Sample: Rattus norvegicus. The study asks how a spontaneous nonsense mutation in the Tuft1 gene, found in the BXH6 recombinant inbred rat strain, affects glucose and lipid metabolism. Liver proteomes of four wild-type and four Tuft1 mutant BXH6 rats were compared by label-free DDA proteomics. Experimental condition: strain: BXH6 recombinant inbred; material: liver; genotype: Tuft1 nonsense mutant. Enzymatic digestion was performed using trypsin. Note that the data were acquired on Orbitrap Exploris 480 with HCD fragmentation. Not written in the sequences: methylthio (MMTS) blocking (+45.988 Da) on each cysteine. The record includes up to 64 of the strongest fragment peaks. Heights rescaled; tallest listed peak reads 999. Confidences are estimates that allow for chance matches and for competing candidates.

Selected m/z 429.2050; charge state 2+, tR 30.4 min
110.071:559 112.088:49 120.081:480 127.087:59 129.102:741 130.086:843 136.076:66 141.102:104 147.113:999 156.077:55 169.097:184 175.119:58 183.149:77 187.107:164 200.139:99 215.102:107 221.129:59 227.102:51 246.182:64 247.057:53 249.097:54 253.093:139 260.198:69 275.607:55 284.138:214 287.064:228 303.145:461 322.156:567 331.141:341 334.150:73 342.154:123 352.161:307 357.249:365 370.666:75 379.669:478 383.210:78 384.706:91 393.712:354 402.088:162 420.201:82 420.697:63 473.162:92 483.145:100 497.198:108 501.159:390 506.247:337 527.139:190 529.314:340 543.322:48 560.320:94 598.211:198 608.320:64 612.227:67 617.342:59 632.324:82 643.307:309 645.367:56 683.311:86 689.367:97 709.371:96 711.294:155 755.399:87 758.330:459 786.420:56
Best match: VDHCPIK [near certain]
Elemental formula: C36H60N10O10S2
Mass error: +2.2 ppm
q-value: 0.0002
Order not shown by the fragments: none
Ion assignments:
110.071 559 immonium H
112.088 49 unassigned
120.081 480 unassigned
127.087 59 unassigned
129.102 741 y1-H2O
130.086 843 y1-NH3
136.076 66 unassigned
141.102 104 unassigned
147.113 999 y1
156.077 55 unassigned
169.097 184 unassigned
175.119 58 unassigned
183.149 77 unassigned
187.107 164 a2
200.139 99 unassigned
215.102 107 b2
221.129 59 unassigned
227.102 51 unassigned
246.182 64 unassigned
247.057 53 int CP
249.097 54 unassigned
253.093 139 int DH
260.198 69 y2
275.607 55 unassigned
284.138 214 unassigned
287.064 228 int HC
303.145 461 unassigned
322.156 567 y5^2
331.141 341 unassigned
334.150 73 b3-H2O
342.154 123 unassigned
352.161 307 b3
357.249 365 y3
370.666 75 y6-H2O^2
379.669 478 y6^2
383.210 78 unassigned
384.706 91 unassigned
393.712 354 unassigned
402.088 162 int DHC
420.201 82 prec-H2O^2
420.697 63 unassigned
473.162 92 a4
483.145 100 b4-H2O
497.198 108 int HCPI
501.159 390 b4
506.247 337 y4
527.139 190 unassigned
529.314 340 unassigned
543.322 48 unassigned
560.320 94 unassigned
598.211 198 b5
608.320 64 unassigned
612.227 67 unassigned
617.342 59 unassigned
632.324 82 unassigned
643.307 309 y5
645.367 56 unassigned
683.311 86 unassigned
689.367 97 unassigned
709.371 96 unassigned
711.294 155 b6
755.399 87 unassigned
758.330 459 y6
786.420 56 unassigned